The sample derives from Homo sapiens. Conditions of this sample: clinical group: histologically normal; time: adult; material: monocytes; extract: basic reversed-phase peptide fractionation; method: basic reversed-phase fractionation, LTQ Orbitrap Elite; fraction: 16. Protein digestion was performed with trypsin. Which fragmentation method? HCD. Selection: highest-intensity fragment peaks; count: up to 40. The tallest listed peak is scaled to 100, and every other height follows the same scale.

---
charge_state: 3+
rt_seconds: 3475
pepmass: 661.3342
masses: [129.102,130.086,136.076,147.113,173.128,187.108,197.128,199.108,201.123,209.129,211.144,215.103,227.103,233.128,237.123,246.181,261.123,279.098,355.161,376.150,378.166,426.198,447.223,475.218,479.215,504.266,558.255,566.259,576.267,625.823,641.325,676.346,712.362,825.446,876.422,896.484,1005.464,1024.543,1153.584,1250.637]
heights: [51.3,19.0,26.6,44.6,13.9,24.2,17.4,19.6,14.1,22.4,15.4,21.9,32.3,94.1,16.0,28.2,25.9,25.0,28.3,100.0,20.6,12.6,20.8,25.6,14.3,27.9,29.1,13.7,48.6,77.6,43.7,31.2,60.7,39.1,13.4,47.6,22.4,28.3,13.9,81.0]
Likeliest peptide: [Carbamyl]-LPYDVTPEQALAHEEVK 0.99
PTMs: carbamylation on the N-terminus | Elemental formula: C88H136N22O30 | Calculated monoisotopic mass: 1980.9793 Da | Share of listed intensity explained: 87% | Cleavages seen: 11 of 16 | Species: Homo sapiens | Order not shown by the fragments: L1-V5
Peak labels: [(147.113, "y1"), (246.181, "y2"), (504.266, "y4"), (641.325, "y5"), (712.362, "y6"), (825.446, "y7"), (896.484, "y8"), (1024.543, "y9"), (1153.584, "y10"), (1250.637, "y11"), (625.823, "y11++"), (676.346, "y12++"), (130.086, "y1-NH3"), (129.102, "a1"), (173.128, "int. VT-CO"), (187.108, "int. DV-CO"), (199.108, "int. TP"), (201.123, "int. VT"), (215.103, "int. DV"), (227.103, "int. PE"), (233.128, "int. PY-CO"), (261.123, "int. PY"), (279.098, "int. YD"), (355.161, "int. PEQ"), (376.150, "int. PYD"), (378.166, "int. YDV"), (426.198, "int. PEQA"), (475.218, "int. PYDV"), (479.215, "int. YDVT"), (576.267, "int. PYDVT"), (136.076, "imm(Y)")]